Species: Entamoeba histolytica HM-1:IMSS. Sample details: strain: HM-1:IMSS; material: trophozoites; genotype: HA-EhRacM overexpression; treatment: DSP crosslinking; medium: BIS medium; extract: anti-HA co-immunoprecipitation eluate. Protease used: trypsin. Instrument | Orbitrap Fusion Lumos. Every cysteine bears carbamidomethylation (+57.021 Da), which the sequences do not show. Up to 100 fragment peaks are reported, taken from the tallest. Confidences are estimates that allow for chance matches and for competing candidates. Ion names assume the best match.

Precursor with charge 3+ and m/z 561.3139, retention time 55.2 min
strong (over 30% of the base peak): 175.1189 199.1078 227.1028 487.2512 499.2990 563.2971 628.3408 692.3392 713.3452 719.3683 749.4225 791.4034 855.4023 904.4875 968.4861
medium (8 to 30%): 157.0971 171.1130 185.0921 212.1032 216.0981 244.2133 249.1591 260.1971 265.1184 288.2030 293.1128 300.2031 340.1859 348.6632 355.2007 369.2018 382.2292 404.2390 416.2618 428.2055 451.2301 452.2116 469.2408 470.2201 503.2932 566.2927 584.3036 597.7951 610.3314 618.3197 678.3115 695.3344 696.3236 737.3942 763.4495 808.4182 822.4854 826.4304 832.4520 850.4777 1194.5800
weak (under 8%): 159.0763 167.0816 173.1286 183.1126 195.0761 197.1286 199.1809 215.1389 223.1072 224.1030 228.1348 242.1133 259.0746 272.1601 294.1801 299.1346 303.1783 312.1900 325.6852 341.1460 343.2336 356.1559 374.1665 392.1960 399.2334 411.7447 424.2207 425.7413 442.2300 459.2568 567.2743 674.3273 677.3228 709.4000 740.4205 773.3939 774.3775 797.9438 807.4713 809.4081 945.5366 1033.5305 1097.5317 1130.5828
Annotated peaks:
157.0971: a_2
167.0816: b_2-H2O
175.1189: y_1
185.0921: b_2
224.1030: b_3-H2O
242.1133: b_3
303.1783: y_2
369.2018: b_7++
399.2334: y_3-NH3
416.2618: y_3
425.7413: b_8++
503.2932: y_4
618.3197: y_5
709.4000: a_7
719.3683: y_6
737.3942: b_7
740.4205: y_13-H2O++
749.4225: y_13++
797.9438: y_14++
822.4854: a_8
832.4520: y_7
850.4777: b_8
945.5366: y_8
Sequences that fit:
1. SPGERPIILTDSLQR | confident, 99%
PTMs: none
Intensity explained: 23%
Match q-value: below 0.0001
From protein: RING-type domain-containing protein (EHI_159840, B1N2V3)
Organism: Entamoeba histolytica
Measured neutral mass: 1680.920 Da
Probably mixed in: LGTTNPEIYEM[+15.9949]QIR (3+, m/z 560.95): b_2 171.1130, b_3 272.1601, y_2 288.2030, b_5 487.2512, y_4 563.2971, b_6 584.3036, y_5 692.3392, b_7 713.3452, b_8 826.4304, y_6 855.4023, y_7 968.4861, y_8 1097.5317, y_9 1194.5800